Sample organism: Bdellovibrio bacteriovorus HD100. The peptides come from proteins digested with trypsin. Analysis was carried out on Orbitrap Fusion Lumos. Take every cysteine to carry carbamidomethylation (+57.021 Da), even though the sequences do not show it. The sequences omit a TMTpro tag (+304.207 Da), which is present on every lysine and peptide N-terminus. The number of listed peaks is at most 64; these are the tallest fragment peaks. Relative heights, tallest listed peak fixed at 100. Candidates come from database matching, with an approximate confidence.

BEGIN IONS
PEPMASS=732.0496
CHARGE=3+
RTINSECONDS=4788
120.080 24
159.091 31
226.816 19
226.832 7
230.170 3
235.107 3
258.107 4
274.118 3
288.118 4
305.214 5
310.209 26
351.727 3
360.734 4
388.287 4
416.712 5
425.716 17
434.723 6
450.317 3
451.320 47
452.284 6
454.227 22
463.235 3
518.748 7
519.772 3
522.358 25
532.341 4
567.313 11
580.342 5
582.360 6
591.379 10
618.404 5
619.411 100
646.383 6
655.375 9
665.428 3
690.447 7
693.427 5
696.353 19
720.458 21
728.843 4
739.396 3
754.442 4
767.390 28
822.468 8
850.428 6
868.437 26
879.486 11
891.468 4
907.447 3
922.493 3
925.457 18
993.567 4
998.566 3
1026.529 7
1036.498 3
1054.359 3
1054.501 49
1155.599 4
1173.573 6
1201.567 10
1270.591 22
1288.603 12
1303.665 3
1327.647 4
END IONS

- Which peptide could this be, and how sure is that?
  FDEATGEFSWTPAK (secure)

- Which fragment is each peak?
  120.080 [immonium F], 159.091 [immonium W], 235.107 [int(FS)], 274.118 [int(SW)], 288.118 [int(TGE)], 305.214 [tag ion], 310.209 [y3++], 351.727 [y4-H2O++], 360.734 [y4++], 451.320 [y1], 452.284 [b1], 522.358 [y2], 567.313 [b2], 619.411 [y3], 696.353 [b3], 720.458 [y4], 739.396 [a4], 767.390 [b4], 850.428 [b5-H2O], 868.437 [b5], 907.447 [b6-H2O], 925.457 [b6], 993.567 [y6], 1036.498 [b7-H2O], 1054.501 [b7], 1173.573 [a8], 1201.567 [b8], 1270.591 [b9-H2O], 1288.603 [b9]

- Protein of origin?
  Lipoprotein (Bd2371, Q6MKL7), residues 99 to 112.